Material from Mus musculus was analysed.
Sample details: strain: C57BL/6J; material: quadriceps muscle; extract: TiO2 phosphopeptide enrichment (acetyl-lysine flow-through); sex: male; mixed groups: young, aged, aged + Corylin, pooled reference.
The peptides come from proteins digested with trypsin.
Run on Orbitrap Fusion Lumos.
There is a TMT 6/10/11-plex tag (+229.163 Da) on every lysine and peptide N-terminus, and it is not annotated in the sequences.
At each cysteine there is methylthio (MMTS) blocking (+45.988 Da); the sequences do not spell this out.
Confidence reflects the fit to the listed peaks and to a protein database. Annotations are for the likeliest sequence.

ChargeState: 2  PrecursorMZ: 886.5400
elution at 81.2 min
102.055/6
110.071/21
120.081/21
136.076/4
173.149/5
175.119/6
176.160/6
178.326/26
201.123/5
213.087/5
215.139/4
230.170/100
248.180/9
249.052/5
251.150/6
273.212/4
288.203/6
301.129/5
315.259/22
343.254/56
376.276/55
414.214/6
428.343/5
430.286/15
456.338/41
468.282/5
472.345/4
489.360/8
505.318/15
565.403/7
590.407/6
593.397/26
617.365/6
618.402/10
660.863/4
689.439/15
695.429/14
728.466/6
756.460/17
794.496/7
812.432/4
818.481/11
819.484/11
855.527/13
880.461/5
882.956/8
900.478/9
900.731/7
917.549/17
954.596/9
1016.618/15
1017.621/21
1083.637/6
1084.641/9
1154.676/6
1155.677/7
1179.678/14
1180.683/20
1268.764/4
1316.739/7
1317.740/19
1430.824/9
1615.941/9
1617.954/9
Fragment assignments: y(1) +K = 376.276, y(2) +E = 505.318, y(3) +L = 618.402, y(4) +A = 689.439, y(5) +E = 818.481, y(6) +V = 917.549, y(7) +V = 1016.618, y(8) +Y = 1179.678, y(9) +H = 1316.739, b(1) +I = 343.254, b(2) +I = 456.338, b(3) +H = 593.397, b(4) +Y = 756.460, b(5) +V = 855.527, b(6) +V = 954.596, b(7) +E = 1083.637, b(8) +A = 1154.676, a(1) = 315.259, a(2) = 428.343, a(3) = 565.403, a(4) = 728.466, internal IH = 251.150, internal HY = 301.129, internal IHY = 414.214, imm. E = 102.055, imm. H = 110.071, imm. Y = 136.076, intact tag = 230.170, y(5) isotope = 819.484, b(8) isotope = 1155.677
Peptide: IIHYVVEALEK
Estimated confidence: 99%
Other possibilities: none found
Elemental formula: C78[13C]8H140N16[15N]2O21
Monoisotopic mass: 1771.0650 Da
Precursor mass error: +0.3 ppm
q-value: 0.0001
Observed mass: 1771.065 Da
Stretches of unproven order: none